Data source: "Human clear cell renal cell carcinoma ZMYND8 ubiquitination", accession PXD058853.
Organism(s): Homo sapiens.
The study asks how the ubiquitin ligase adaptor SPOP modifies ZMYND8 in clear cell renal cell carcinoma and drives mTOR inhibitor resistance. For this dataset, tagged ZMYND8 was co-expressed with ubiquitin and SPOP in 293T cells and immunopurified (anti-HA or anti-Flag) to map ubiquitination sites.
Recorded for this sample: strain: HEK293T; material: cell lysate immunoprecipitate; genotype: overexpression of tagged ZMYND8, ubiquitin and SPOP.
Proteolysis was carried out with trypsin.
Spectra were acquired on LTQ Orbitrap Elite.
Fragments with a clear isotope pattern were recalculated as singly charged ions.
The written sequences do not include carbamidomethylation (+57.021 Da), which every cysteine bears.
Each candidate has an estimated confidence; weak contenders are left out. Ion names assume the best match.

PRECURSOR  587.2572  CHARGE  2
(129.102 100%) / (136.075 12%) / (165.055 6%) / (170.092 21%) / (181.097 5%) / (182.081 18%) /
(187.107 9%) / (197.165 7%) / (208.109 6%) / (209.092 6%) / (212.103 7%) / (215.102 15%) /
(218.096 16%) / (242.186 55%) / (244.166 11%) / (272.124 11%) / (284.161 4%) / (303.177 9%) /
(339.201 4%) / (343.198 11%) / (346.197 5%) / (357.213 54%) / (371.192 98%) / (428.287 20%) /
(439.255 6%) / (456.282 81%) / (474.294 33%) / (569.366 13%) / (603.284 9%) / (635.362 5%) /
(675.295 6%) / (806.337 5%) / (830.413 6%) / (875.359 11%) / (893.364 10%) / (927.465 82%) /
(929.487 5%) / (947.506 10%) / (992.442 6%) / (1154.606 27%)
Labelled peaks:
- 136.075: immonium Y
- 182.081: y1
- 675.295: b7
- 806.337: b8
- 875.359: b9-H2O
- 893.364: b9
- 992.442: b10
Possible peptides:
  KGDSSAEMSVY: 0.85
Modified residues: none; Formula: C48H76N12O20S; Explained intensity: 8%; Cleavages seen: 4 of 10; Source protein: Mitogen-activated protein kinase kinase kinase 20 (MAP3K20, Q9NYL2); Protein's organism: Homo sapiens; Cleavage: one end was not made by the enzyme; Residues the ladder does not order: K1-E7